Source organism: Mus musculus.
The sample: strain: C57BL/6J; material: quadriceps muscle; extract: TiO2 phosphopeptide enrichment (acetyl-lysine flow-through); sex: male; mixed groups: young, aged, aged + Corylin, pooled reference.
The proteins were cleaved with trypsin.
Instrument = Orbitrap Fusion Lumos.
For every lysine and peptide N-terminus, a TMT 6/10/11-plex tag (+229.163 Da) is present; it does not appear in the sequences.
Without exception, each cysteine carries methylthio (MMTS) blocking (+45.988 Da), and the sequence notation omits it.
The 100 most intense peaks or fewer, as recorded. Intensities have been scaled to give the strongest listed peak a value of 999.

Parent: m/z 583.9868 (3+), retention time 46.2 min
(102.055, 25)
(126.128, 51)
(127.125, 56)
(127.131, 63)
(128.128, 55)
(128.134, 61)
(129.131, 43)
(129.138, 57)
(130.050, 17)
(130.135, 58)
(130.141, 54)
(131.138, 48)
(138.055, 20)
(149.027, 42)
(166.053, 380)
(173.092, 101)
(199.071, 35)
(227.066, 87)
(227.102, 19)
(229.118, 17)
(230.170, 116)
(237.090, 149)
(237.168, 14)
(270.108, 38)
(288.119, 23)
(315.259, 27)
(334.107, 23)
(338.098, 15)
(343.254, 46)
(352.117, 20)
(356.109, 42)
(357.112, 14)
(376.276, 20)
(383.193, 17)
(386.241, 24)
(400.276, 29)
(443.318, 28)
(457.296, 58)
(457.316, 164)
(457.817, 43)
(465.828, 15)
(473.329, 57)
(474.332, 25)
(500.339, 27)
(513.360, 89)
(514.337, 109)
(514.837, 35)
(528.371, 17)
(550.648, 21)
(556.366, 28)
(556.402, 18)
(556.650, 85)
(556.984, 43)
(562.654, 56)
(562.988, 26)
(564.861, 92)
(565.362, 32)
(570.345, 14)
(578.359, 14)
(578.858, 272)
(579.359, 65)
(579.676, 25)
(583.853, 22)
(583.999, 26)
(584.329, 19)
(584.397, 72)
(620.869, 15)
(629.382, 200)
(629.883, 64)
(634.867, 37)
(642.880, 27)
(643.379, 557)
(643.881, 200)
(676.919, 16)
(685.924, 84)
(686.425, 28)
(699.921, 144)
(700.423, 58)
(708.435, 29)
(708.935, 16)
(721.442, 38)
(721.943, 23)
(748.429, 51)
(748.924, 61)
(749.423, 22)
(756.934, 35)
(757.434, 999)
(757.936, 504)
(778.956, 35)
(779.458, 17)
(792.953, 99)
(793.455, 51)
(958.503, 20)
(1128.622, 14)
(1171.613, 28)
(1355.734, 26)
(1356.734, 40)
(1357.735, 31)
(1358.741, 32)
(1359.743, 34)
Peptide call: LNVKNEELDAM[Oxidation] (confidence 99%)
Modified residues: oxidation on M11; Molecular formula: C69[13C]8H130N16[15N]2O25S; Monoisotopic mass: 1748.9384 Da; Share of listed intensity explained: 72%; Bond coverage: 10 of 10; Termini: one end was not made by the enzyme
Peaks accounted for: y1 166.053, y2 237.090, y3 352.117, b1 343.254, b2 457.296, b3 556.366, b4²⁺ 457.316, b5²⁺ 514.337, b6²⁺ 578.858, b7²⁺ 643.379, b8²⁺ 699.921, b9²⁺ 757.434, b10²⁺ 792.953, y2-CH4SO 173.092, y3-CH4SO 288.119, y3-H2O 334.107, b6-NH3²⁺ 570.345, b7-NH3²⁺ 634.867, b9-H2O²⁺ 748.429, b9-NH3²⁺ 748.924, a1 315.259, a3 528.371, precursor-CH4SO³⁺ 562.654, internal-LD 229.118, internal-VKNE 700.423, Imm-E 102.055, cleaved tag 230.170, reporter 126.128, reporter 127.125, reporter 127.131, reporter 128.128, reporter 128.134, reporter 129.131, reporter 129.138, reporter 130.135, reporter 130.141, reporter 131.138, b4²⁺+i 457.817, b5²⁺+i 514.837, precursor-CH4SO³⁺+i 562.988, b6²⁺+i 579.359, b7²⁺+i 643.881, b9-NH3²⁺+i 749.423, b9²⁺+i 757.936, b10²⁺+i 793.455